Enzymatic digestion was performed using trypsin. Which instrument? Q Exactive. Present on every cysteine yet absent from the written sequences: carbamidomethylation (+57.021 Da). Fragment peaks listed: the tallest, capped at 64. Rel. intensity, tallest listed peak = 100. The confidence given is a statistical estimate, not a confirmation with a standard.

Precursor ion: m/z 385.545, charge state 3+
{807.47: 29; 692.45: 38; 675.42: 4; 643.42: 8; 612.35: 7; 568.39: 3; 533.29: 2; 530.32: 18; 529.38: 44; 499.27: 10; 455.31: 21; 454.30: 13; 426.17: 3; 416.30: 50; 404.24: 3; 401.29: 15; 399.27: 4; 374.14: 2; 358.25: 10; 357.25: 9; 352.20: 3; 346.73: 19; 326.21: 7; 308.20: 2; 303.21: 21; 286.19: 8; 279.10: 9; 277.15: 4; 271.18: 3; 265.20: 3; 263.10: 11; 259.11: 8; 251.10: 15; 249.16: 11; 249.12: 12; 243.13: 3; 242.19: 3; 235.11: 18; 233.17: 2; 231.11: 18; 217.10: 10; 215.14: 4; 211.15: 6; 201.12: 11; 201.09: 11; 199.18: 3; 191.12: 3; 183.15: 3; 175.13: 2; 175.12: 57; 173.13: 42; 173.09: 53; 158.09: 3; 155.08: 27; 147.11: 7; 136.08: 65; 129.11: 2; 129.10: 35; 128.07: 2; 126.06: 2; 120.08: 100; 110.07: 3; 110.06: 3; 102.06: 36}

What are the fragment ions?
y1+ +R = 175.12; y2+ +K = 303.21; y3+ +L = 416.30; y4+ +L = 529.38; y4++ = 265.20; y5+ +Y = 692.45; y5++ = 346.73; y6+ +D = 807.47; y6++ = 404.24; b2+ +AE = 201.09; y1-NH3+ = 158.09; y2-NH3+ = 286.19; y3-NH3+ = 399.27; y5-NH3+ = 675.42; y8-H2O++ = 533.29; a2+ = 173.09; int. FD-CO = 235.11; int. LK = 242.19; int. YL-CO = 249.16; int. DY-CO = 251.10; int. FD = 263.10; int. YL = 277.15; int. DY = 279.10; int. FDY = 426.17; E immonium = 102.06; F immonium = 120.08; Y immonium = 136.08

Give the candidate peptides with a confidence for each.
AEFDYLLKR
How sure: 99%

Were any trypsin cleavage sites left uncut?
1, on the C-terminal side of K8.